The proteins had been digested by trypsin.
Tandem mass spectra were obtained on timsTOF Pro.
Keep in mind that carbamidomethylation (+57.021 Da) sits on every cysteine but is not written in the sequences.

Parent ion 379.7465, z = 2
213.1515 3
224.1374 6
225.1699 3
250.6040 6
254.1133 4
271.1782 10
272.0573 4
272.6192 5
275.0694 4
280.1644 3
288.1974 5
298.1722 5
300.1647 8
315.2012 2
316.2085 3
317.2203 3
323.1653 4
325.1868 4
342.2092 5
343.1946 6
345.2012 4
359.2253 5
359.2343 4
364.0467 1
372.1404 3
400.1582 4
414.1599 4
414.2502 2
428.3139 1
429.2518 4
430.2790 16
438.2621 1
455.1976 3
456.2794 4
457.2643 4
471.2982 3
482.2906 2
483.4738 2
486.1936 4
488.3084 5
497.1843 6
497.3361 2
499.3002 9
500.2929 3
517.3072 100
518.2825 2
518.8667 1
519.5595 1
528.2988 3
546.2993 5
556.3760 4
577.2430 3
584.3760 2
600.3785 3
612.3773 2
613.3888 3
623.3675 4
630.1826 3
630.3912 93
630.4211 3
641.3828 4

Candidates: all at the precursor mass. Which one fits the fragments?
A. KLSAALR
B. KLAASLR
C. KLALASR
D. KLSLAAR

KLSAALR, choice A. In terms of matched b and y ions, the counts are 7 for A, 5 for B, 4 for C and 4 for D.

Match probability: 99%
Annotation: {"y2": 288.1974, "y3": 359.2343, "y4": 430.2790, "y5": 517.3072, "y6": 630.3912, "b5": 471.2982, "b6": 584.3760, "y2-17": 271.1782, "y3-17": 342.2092, "y5-18": 499.3002, "y6-18": 612.3773, "a6": 556.3760, "internal LSAA": 343.1946}